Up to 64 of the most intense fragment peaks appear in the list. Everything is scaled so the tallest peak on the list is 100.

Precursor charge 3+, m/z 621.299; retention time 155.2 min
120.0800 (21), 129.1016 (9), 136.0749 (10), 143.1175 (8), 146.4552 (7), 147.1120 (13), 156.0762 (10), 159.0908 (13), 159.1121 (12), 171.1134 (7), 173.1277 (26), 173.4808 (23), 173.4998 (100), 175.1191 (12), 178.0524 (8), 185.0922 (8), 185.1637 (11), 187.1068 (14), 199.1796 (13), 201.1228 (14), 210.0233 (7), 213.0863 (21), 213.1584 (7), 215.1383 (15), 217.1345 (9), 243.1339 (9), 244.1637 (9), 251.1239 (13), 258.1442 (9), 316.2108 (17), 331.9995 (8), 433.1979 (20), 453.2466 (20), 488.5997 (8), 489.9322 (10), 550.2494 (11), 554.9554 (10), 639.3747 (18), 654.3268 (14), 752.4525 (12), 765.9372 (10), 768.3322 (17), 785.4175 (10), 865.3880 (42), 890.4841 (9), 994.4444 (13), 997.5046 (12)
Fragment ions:
y1 175.1191
y6 768.3322
y7 865.3880
y7^2 433.1979
b8 785.4175
b10 997.5046
b7-18 654.3268
int(IGS) 258.1442
Imm-F 120.0800
Match: LPGM(+15.99)IGSLPDPFGEEMR, 90%
Modifications: oxidation on M4; Monoisotopic mass: 1860.8750 Da; Matched intensity: 22%; Backbone bonds with an ion: 4 of 16; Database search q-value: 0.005; Protein match: Acid ceramidase (Asah1, Q9WV54); Location: 100-116; Residues whose order the peaks leave open: L1-L8, P9-D10, F12-M16

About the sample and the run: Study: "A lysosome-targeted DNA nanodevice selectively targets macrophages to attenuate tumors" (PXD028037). The origin of the sample is Mus musculus. Protein digestion was performed with trypsin. How were the spectra acquired? On Orbitrap Fusion Lumos, using HCD.